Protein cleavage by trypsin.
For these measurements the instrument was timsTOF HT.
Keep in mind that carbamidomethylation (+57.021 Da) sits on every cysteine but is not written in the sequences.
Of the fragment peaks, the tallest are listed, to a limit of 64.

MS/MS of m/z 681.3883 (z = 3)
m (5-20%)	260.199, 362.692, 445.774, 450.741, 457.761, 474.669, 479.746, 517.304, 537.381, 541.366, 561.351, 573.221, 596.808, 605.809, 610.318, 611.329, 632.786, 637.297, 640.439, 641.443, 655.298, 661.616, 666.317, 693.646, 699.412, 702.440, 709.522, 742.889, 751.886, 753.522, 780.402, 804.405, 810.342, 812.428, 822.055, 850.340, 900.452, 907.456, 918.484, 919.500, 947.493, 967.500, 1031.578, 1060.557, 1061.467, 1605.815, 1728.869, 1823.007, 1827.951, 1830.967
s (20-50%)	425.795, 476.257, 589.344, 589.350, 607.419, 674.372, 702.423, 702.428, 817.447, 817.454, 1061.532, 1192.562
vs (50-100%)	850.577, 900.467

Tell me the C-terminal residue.
Residue: lysine (K).

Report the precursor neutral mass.
2041.143 Da, found by subtracting 1.00728 from the m/z and multiplying the difference by 3.

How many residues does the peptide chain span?
It has 19 residues.

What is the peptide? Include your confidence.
{"HGPIALIDEN(deam)MPIVIIAPK": "90%"}

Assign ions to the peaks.
y8²⁺ at 425.795; b5 at 476.257; y5 at 541.366; a6 at 561.351; b6 at 589.344; int. PIVIIA at 607.419; y6 at 640.439; b7 at 702.428; y7 at 753.522; b8 at 817.454; y8 at 850.577; b10 at 1061.532; b11 at 1192.562